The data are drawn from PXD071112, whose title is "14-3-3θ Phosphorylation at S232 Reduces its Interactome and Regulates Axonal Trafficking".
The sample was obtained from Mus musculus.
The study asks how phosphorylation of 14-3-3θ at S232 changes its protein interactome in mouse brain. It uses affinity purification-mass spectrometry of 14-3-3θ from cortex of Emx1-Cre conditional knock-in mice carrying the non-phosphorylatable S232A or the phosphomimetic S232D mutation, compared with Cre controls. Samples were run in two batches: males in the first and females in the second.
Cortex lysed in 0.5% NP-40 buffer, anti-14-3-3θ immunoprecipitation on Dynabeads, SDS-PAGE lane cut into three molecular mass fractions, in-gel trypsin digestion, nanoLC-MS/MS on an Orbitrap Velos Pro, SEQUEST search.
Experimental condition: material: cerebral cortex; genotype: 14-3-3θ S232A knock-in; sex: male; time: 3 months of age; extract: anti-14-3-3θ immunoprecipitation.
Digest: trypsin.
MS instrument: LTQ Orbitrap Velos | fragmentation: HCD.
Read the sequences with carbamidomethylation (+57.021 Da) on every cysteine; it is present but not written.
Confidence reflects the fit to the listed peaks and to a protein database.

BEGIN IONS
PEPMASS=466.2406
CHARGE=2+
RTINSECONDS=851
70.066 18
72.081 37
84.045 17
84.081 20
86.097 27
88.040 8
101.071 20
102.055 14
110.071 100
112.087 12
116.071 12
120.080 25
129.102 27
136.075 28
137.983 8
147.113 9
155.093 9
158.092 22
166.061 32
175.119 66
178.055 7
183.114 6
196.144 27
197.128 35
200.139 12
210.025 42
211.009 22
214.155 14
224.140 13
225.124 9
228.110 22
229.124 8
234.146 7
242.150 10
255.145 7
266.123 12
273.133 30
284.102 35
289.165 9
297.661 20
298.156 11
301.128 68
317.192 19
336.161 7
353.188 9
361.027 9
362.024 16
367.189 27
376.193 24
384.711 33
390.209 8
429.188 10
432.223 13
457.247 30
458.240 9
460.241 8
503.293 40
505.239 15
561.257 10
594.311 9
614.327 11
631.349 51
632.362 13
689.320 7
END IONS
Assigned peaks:
y1 +R	175.119
y3 +QS	390.209
y4 +L	503.293
y5 +Q	631.349
y6(2+) +H	384.711
b2 +YH	301.128
b3 +Q	429.188
y1-NH3	158.092
y5-NH3	614.327
y6-NH3(2+)	376.193
a2	273.133
immonium Q-NH3	84.045
immonium L/I	86.097
immonium Q	101.071
immonium H	110.071
immonium R-NH3	112.087
immonium Y	136.075
Rank 1: YHQLQSR (99%)
Modified residues: none | Monoisotopic mass: 930.4672 Da | Precursor error: -0.6 ppm | Intensity explained: 43% | Backbone bonds with an ion: 5 of 6 | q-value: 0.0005 | Protein: SLIT-ROBO Rho GTPase-activating protein 3 (Srgap3, Q812A2) | Measured neutral mass: 930.467 Da